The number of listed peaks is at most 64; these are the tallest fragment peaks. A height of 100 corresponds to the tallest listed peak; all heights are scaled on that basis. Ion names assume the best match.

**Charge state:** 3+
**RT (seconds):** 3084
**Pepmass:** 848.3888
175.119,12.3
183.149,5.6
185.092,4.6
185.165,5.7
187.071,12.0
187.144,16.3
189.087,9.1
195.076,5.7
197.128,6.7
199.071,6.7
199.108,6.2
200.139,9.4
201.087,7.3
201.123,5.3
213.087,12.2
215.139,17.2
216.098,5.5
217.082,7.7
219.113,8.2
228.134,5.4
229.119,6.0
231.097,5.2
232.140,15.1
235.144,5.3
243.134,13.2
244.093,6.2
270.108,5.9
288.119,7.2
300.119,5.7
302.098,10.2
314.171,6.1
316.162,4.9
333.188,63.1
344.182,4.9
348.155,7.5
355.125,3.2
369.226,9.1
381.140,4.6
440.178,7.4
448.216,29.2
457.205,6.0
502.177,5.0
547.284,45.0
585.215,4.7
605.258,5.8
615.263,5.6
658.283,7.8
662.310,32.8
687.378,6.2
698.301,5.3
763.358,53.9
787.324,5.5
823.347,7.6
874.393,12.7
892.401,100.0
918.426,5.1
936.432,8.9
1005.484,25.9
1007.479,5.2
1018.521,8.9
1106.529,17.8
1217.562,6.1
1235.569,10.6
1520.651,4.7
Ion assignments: 175.119 is y1, 187.071 is AD internal, 187.144 is TI-CO internal, 189.087 is b2, 197.128 is TI-H2O internal, 199.071 is TN(deam)-H2O internal, 201.087 is AE internal, 213.087 is ET-H2O internal, 215.139 is TI internal, 216.098 is y4-NH3++, 217.082 is TN(deam) internal, 219.113 is AF internal, 231.097 is ET internal, 232.140 is y2, 243.134 is EL internal, 244.093 is ADG internal, 270.108 is N(deam)TA-H2O internal, 288.119 is N(deam)TA internal, 302.098 is DGE internal, 314.171 is AEL internal, 316.162 is y3-NH3, 333.188 is y3, 344.182 is ETI internal, 348.155 is FAE internal, 448.216 is y4, 547.284 is y5, 605.258 is b6-H2O, 662.310 is y6, 763.358 is y7, 823.347 is b8, 874.393 is y8-H2O, 892.401 is y8, 918.426 is b9-H2O, 936.432 is b9, 1005.484 is y9, 1106.529 is y10, 1217.562 is y11-H2O, 1235.569 is y11, 1520.651 is b15-H2O
Match: STN(deam)TAFAELADGEETIETDVDTGR
Probability correct: 55%
Alternative assignments: STNTAFAELADGEETIETDVDTGR with an M+1 precursor (prob. 5%); anything else (prob. 40%)
Measured neutral mass: 2542.145 Da

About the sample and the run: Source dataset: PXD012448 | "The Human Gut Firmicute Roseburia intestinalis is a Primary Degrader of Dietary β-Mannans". The biological material was derived from Roseburia intestinalis L1-82. The study asks how the gut Firmicute Roseburia intestinalis degrades dietary β-mannans. Cultures grown on YCFA with glucose or acetylated galactoglucomannan (AcGGM) as sole carbon source were compared by label-free proteomics of gel-fractionated proteins. Recorded for this sample: strain: L1-82; genome: PRJNA30005; medium: YCFA with 0.5% acetylated galactoglucomannan; time: mid-exponential phase. Enzyme: trypsin. Instrument used: Q Exactive. Fragmentation used: HCD.